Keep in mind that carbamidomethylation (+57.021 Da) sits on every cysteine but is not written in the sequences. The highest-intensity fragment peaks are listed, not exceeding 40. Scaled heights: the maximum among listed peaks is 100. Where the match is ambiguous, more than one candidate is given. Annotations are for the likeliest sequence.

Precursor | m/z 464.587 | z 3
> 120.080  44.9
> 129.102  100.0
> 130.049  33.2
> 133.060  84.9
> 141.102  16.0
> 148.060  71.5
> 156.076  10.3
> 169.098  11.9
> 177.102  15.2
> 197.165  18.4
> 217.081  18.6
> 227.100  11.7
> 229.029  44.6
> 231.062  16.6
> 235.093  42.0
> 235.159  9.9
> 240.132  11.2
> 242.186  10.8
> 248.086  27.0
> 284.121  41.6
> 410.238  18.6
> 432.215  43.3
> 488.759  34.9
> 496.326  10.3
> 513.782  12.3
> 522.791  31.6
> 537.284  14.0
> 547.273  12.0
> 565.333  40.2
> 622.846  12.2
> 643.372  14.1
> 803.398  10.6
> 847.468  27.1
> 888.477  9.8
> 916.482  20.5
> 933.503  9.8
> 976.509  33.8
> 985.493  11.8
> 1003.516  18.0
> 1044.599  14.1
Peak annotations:
148.06 y1
235.09 y2
547.27 y10 2+
242.19 b2
1044.60 b10
522.79 b10 2+
622.85 b12 2+
130.05 y1-H2O
217.08 y2-H2O
141.10 b3-H2O 2+
513.78 b10-H2O 2+
Sequence: KIGSISRQSSLSE
How sure: very likely, 90%
Modified residues: none
Chemical formula: C57H102N18O22
Calculated monoisotopic mass: 1390.7416 Da
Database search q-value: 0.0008
Protein match: Kinesin-like protein KIF21A (KIF21A, Q7Z4S6)
Protein's organism: Homo sapiens
Measured neutral mass: 1390.739 Da

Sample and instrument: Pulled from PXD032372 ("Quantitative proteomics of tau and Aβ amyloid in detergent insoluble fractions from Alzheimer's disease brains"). In terms of species, the sample is from Homo sapiens. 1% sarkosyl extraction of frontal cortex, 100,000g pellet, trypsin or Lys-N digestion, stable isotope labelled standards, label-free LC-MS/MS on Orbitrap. Digestion was done with Lys-N. Fragmentation was carried out by HCD, with Orbitrap Eclipse as the instrument.